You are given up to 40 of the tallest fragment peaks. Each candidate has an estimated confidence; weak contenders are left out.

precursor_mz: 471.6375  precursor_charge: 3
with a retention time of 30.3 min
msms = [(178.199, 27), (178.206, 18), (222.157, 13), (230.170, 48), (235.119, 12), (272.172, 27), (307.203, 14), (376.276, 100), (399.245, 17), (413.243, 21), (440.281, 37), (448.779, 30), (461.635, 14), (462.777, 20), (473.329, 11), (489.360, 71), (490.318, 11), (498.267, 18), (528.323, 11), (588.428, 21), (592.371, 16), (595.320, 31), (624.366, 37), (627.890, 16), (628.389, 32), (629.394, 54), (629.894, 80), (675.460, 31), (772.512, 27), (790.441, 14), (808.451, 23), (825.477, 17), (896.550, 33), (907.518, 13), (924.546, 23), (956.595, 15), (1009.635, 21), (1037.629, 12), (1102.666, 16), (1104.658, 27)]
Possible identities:
- (tmt)-ARPSPSVIK(tmt) [99%]
Chemical formula: C58[13C]8H115N15[15N]2O16
Matched intensity: 53%
Species: Mus musculus
Observed mass: 1411.891 Da
Labelled peaks: 230.170 -> tag ion; 376.276 -> y1; 413.243 -> b6(2+); 440.281 -> b2-17; 462.777 -> b7(2+); 489.360 -> y2; 588.428 -> y3; 624.366 -> b4-17; 675.460 -> y4; 772.512 -> y5; 808.451 -> b6-17; 825.477 -> b6; 896.550 -> a7; 907.518 -> b7-17; 924.546 -> b7; 956.595 -> y7; 1009.635 -> a8; 1037.629 -> b8

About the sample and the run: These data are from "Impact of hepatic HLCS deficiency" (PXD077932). Organism of origin: Mus musculus. Conditions of this sample: run type: fraction series; material: liver; genotype: Hlcs floxed; time: 24 h fasted; tmt mix: eGFP-injected control and iCre-injected Hlcs liver knockout; fraction: 7. Proteolytic enzyme: trypsin. Instrument used: Orbitrap Fusion Lumos. Fragmentation used: HCD.